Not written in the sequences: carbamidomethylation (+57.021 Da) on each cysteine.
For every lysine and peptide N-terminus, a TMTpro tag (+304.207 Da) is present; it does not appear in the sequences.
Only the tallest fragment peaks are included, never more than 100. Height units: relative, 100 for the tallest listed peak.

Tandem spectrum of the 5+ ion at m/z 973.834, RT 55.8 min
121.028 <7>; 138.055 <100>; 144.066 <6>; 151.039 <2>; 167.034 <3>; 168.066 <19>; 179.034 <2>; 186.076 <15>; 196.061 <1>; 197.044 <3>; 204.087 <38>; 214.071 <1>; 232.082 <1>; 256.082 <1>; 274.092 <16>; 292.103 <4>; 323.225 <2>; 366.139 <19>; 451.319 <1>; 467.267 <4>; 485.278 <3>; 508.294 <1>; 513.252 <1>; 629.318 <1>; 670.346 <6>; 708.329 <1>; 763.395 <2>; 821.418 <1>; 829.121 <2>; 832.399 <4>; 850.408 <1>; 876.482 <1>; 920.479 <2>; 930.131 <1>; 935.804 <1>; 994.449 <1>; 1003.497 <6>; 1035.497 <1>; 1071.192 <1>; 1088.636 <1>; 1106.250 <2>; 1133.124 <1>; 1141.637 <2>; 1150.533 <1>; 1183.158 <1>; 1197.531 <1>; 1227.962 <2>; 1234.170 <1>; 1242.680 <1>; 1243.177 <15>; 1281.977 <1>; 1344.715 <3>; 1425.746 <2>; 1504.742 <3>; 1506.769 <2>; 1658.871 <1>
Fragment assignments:
- 451.32: y1 +K
- 629.32: y13^3
- 708.33: b3 +DQC
- 821.42: b4 +I
- 920.48: b5 +V
- 1035.50: b6 +D
- 1150.53: b7 +D
- 138.06: HexNAc fragment
- 144.07: HexNAc fragment
- 168.07: HexNAc-2H2O
- 186.08: HexNAc-H2O
- 204.09: HexNAc
- 274.09: NeuAc-H2O
- 292.10: NeuAc
- 366.14: HexHexNAc
- 935.80: Y0^3
- 1003.50: Y1^3
- 1071.19: Y2^3
- 1504.74: Y1^2
Putative IDs:
#1 DQCIVDDITYNVNDTFHK with an N-glycan of about 2060 Da, composition not settled (90%)

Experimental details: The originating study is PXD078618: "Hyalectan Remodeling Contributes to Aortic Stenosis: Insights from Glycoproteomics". The biological source of the sample is Homo sapiens. The sample: material: aortic valve leaflet; extract: guanidine HCl extract, glycopeptide enriched (HILIC-Z); multiplexed groups: control valve, noncalcified and calcified regions of diseased valve, pooled reference. Protein cleavage by trypsin. Fragmentation by HCD; spectra measured on Orbitrap Ascend.